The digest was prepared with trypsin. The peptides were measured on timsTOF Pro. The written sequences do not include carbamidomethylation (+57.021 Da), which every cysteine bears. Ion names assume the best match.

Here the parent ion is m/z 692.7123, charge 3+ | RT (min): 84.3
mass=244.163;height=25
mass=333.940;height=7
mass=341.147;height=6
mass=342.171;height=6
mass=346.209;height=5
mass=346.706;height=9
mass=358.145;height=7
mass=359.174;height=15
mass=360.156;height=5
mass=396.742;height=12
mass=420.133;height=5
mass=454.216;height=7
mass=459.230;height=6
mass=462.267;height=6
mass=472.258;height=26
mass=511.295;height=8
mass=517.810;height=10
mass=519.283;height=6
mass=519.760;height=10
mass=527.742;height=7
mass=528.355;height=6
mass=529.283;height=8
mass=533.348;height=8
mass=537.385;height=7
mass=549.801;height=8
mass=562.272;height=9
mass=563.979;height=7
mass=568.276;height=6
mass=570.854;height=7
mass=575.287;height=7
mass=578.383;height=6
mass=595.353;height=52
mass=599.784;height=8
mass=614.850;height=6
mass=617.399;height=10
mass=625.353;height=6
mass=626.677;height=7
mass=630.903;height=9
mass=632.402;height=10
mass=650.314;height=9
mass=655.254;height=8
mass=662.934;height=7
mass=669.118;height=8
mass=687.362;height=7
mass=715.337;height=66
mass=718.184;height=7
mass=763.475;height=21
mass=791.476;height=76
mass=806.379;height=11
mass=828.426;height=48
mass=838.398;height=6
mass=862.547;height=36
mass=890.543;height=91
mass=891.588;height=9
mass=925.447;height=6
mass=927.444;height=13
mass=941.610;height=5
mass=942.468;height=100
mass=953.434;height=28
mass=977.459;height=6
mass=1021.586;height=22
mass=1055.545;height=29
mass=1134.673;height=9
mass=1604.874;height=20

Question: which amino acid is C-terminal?
The residue is lysine (K).

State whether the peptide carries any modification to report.
Modifications to report: none.

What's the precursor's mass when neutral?
Applying (m/z − 1.00728) × 3 yields 2075.115 Da.

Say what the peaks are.
244.163 -> y2, 341.147 -> int(NEP), 346.706 -> b6(2+), 358.145 -> int(EPM), 359.174 -> int(MIN), 472.258 -> y4, 511.295 -> b9(2+), 519.760 -> y9-17(2+), 595.353 -> b5, 715.337 -> y6, 763.475 -> a7, 791.476 -> b7, 828.426 -> y7, 862.547 -> a8, 890.543 -> b8, 925.447 -> y8-17, 942.468 -> y8, 1021.586 -> b9, 1055.545 -> y9, 1134.673 -> b10, 1604.874 -> b14

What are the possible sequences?
* DLRPIPVVMINLNEPMPK [0.99]

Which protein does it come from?
LOW QUALITY PROTEIN: vitellogenin 3, phosvitinless (vtg3, A0A9Q9YLM5, Cyprinus carpio), residues 292 to 309; it is shared, with other genes numbering 19.

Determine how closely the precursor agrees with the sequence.
With a calculated m/z of 692.7163, the error comes to -5.8 ppm.

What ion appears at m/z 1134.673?
You are looking at b10 at m/z 1134.673, which corresponds to the first 10 residues (DLRPIPVVMI), charge 1+.

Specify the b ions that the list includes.
b5, b6, b7, b8, b9, b10 and b14.